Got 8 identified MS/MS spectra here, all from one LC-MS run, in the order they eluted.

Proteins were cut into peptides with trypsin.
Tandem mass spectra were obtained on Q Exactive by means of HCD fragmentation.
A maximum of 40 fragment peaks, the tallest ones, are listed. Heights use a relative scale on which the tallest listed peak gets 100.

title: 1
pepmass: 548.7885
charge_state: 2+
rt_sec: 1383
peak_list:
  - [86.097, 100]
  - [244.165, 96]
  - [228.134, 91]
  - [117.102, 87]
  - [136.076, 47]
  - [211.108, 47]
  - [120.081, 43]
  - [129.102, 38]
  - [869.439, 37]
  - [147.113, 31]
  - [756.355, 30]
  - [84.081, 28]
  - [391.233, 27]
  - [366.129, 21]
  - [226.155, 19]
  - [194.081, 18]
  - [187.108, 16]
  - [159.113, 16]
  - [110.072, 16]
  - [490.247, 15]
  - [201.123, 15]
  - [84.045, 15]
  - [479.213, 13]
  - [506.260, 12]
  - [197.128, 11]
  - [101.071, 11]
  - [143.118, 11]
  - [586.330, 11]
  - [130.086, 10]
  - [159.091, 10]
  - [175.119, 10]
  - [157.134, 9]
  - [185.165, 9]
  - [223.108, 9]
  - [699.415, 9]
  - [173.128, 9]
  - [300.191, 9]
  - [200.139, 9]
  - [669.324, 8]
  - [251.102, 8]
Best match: VQLSYDFPK (very strong)
Monoisotopic mass: 1095.5601 Da; Precursor mass error: +2.2 ppm; Bonds covered: 7 of 8; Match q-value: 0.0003
Annotation: Q-NH3 immonium = 84.045, K-NH3 immonium = 84.081, L/I immonium = 86.097, Q immonium = 101.071, F immonium = 120.081, y1-H2O = 129.102, y1-NH3 = 130.086, Y immonium = 136.076, y1 = 147.113, int LS-CO = 173.128, a2 = 200.139, int LS = 201.123, b2-NH3 = 211.108, int SY-CO = 223.108, y2-H2O = 226.155, b2 = 228.134, y2 = 244.165, int SY = 251.102, int SYD = 366.129, y3 = 391.233, int LSYD = 479.213, y8-H2O 2+ = 490.247, y4 = 506.260, y5 = 669.324, y6 = 756.355, y7 = 869.439

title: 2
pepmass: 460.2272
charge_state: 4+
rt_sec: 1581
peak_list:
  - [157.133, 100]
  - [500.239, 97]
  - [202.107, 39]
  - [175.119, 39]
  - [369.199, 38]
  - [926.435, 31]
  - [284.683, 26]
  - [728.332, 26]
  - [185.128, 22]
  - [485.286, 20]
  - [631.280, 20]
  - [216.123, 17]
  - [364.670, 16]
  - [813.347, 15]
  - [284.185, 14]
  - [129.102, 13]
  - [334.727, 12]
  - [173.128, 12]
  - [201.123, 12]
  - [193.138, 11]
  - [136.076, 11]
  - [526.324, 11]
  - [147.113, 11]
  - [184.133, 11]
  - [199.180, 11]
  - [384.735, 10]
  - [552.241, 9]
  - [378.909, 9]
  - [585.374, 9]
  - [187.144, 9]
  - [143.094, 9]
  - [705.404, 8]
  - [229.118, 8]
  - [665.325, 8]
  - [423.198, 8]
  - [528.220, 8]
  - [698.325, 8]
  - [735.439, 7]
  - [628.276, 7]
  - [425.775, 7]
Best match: AIIDGLHEFNPMMGHR (strong)
Monoisotopic mass: 1836.8763 Da; Precursor mass error: +1.8 ppm; Bonds covered: 7 of 15; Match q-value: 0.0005
Annotation: a2 = 157.133, y1 = 175.119, b2 = 185.128, int ID-CO = 201.123, int ID = 229.118, y6 2+ = 364.670, y3 = 369.199, int DGLH = 423.198, y4 = 500.239, int HEFN = 528.220, y10 2+ = 628.276, y5 = 631.280, y6 = 728.332

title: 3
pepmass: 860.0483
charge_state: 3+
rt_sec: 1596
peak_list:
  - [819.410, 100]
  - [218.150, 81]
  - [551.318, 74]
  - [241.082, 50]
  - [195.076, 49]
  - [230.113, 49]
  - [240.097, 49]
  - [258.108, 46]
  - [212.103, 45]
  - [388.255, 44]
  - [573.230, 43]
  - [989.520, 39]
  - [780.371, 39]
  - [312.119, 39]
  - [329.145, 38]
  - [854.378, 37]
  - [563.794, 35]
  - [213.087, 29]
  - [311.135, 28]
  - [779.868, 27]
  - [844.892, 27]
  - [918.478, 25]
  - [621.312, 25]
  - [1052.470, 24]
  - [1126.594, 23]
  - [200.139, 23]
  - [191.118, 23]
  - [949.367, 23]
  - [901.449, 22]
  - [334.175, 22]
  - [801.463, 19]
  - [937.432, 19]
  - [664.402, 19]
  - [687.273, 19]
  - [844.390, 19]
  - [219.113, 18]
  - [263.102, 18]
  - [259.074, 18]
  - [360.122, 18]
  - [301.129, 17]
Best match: QEAFDNWETTDDHGMHIYGIAK (very strong)
Monoisotopic mass: 2577.1231 Da; Precursor mass error: +0.0 ppm; Bonds covered: 13 of 21; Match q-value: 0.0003
Annotation: int AF-CO = 191.118, y2-H2O = 200.139, y2 = 218.150, int AF = 219.113, a2 = 230.113, b2-H2O = 240.097, b2-NH3 = 241.082, b2 = 258.108, int FD = 263.102, int NW = 301.129, b3-H2O = 311.135, b3-NH3 = 312.119, b3 = 329.145, int IYG = 334.175, y4 = 388.255, y5 = 551.318, y10 2+ = 563.794, b5-H2O = 573.230, y11 2+ = 621.312, y6 = 664.402, b6-H2O = 687.273, y14 2+ = 779.868, y14 2+ isotope = 780.371, y7 = 801.463, y15 2+ = 844.390, y15 2+ isotope = 844.892, precursor-NH3 3+ = 854.378, y16 2+ = 937.432, y9 = 989.520

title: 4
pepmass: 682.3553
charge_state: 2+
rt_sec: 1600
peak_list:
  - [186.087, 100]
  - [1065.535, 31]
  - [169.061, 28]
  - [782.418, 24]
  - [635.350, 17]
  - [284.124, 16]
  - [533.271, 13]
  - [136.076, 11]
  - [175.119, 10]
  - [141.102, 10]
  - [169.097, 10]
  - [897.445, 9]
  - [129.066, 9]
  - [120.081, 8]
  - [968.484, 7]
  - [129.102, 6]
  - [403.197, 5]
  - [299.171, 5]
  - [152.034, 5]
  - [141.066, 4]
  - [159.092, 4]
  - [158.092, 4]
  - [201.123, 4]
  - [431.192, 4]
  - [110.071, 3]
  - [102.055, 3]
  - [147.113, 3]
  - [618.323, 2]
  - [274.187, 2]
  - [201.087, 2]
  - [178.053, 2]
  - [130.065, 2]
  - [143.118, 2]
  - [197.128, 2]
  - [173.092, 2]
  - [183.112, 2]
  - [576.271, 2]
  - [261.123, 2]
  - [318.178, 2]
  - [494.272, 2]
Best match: GQIPADFPYTVR (very strong)
Monoisotopic mass: 1362.6932 Da; Precursor mass error: +2.1 ppm; Bonds covered: 8 of 11; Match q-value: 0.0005
Annotation: F immonium = 120.081, Y immonium = 136.076, int PA-CO = 141.102, a2 = 158.092, b2-NH3 = 169.061, int PA = 169.097, y1 = 175.119, int TV-H2O = 183.112, b2 = 186.087, int TV = 201.123, int PY = 261.123, y2 = 274.187, int PAD = 284.124, b3 = 299.171, int PADF = 431.192, y9 2+ = 533.271, y5-NH3 = 618.323, y5 = 635.350, y6 = 782.418, y7 = 897.445, y8 = 968.484, y9 = 1065.535

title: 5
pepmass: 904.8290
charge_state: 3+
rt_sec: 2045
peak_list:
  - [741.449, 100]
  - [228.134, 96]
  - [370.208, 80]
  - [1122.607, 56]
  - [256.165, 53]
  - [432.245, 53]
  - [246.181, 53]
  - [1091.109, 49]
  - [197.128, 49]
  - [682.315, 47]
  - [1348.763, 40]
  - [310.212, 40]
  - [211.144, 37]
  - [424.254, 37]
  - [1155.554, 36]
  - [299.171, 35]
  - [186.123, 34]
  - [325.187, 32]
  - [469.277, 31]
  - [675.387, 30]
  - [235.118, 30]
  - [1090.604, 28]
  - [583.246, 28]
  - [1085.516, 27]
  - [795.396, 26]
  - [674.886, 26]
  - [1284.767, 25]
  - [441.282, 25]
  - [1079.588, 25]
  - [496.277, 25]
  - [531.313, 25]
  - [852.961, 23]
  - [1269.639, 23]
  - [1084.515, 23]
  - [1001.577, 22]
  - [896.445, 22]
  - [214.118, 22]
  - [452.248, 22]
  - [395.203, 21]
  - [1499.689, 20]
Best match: AALNVSAETGHVITPHIM[Oxidation]IPLVGEVK (strong)
Monoisotopic mass: 2711.4680 Da; Precursor mass error: -1.1 ppm; Bonds covered: 9 of 25; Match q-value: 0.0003
Annotation: y2 = 246.181, b3 = 256.165, int ALN = 299.171, int PLV = 310.212, b4 = 370.208, int TGHV = 395.203, y4 = 432.245, a5 = 441.282, b5-NH3 = 452.248, b5 = 469.277, int PLVGE = 496.277, y5 = 531.313, y12 2+ = 674.886, y12 2+ isotope = 675.387, y7 = 741.449, b10-H2O = 896.445, y9 = 1001.577, y21-CH4SO 2+ = 1090.604, y21-CH4SO 2+ isotope = 1091.109, y21 2+ = 1122.607, y12-CH4SO = 1284.767, y12 = 1348.763

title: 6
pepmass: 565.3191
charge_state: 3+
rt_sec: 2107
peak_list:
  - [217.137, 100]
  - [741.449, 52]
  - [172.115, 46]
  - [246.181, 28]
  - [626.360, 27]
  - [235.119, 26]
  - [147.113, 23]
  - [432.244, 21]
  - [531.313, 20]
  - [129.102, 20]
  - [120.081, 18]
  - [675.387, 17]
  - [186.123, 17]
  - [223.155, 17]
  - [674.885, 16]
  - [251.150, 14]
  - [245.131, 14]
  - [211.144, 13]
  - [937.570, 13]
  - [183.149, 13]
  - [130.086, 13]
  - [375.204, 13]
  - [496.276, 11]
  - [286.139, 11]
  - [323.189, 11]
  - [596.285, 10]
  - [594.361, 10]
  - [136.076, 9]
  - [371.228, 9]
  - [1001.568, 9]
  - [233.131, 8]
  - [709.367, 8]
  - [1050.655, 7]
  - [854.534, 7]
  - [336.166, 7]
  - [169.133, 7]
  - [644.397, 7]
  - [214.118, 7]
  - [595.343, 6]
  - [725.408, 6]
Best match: MITPHIM[Oxidation]IPLVGEVK (strong)
Monoisotopic mass: 1692.9307 Da; Precursor mass error: +2.8 ppm; Bonds covered: 11 of 14; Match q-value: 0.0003
Annotation: y1-H2O = 129.102, y1-NH3 = 130.086, y1 = 147.113, int IP-CO = 183.149, int IP = 211.144, a2 = 217.137, int HI-CO = 223.155, int PH = 235.119, b2 = 245.131, y2 = 246.181, int HI = 251.150, int VGE = 286.139, int TPH = 336.166, y7 2+ = 371.228, y4 = 432.244, int PLVGE = 496.276, y5 = 531.313, y11-CH4SO 2+ = 594.361, int PLVGEV = 595.343, y11 2+ = 626.360, y6 = 644.397, y12 2+ = 674.885, y12 2+ isotope = 675.387, y13 2+ = 725.408, y7 = 741.449, y8 = 854.534, y9-CH4SO = 937.570, y9 = 1001.568, y10-CH4SO = 1050.655

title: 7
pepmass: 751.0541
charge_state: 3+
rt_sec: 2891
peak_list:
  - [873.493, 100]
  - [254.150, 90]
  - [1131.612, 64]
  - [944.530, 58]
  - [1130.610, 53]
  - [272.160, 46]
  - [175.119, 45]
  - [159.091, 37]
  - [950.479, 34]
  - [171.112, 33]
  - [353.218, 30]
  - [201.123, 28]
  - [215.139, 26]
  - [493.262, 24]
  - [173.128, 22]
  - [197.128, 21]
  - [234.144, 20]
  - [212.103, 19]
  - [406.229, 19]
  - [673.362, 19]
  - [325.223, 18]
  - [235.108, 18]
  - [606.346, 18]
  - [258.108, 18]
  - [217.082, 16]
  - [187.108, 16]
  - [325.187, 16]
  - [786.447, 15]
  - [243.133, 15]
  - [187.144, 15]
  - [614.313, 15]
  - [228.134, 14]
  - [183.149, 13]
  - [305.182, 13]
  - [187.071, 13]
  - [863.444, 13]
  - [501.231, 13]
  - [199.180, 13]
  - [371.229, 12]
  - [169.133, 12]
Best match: VSNAELLFAAADVSEQISTASK (strong)
Monoisotopic mass: 2250.1380 Da; Precursor mass error: +1.1 ppm; Bonds covered: 10 of 21; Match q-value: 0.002
Annotation: b2 = 187.108, y2 = 234.144, y3 = 305.182, y4 = 406.229, y5 = 493.262, b5 = 501.231, y6 = 606.346, b6 = 614.313, y8 = 863.444, y9 = 950.479

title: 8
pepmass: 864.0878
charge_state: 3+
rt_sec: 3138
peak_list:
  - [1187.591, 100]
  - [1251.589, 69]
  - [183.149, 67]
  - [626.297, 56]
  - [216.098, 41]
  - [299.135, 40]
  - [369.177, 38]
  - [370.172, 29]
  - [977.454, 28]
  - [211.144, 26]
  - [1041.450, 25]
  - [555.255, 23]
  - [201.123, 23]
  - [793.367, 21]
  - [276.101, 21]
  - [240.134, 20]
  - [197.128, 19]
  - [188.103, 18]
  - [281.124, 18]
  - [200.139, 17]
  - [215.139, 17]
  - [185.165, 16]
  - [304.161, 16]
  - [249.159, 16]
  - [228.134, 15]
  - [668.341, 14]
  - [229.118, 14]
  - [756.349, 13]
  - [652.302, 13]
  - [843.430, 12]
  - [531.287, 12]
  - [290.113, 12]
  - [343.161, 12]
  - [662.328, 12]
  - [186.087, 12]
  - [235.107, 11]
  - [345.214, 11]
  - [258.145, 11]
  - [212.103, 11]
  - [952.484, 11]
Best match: NTTAPAAEWIAGGVPITM[Oxidation]MMNIER (strong)
Monoisotopic mass: 2589.2390 Da; Precursor mass error: +1.0 ppm; Bonds covered: 8 of 23; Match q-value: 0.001
Annotation: int AGG = 186.087, a2 = 188.103, b2 = 216.098, int APA = 240.134, b3-H2O = 299.135, y2 = 304.161, int PAAE = 369.177, b4-H2O = 370.172, y4 = 531.287, int PAAEW = 555.255, y10 2+ = 626.297, y5 = 662.328, int PAAEWI = 668.341, b8 = 756.349, y6 = 793.367, y8-CH4SO = 977.454, y8 = 1041.450, y10-CH4SO = 1187.591, y10 = 1251.589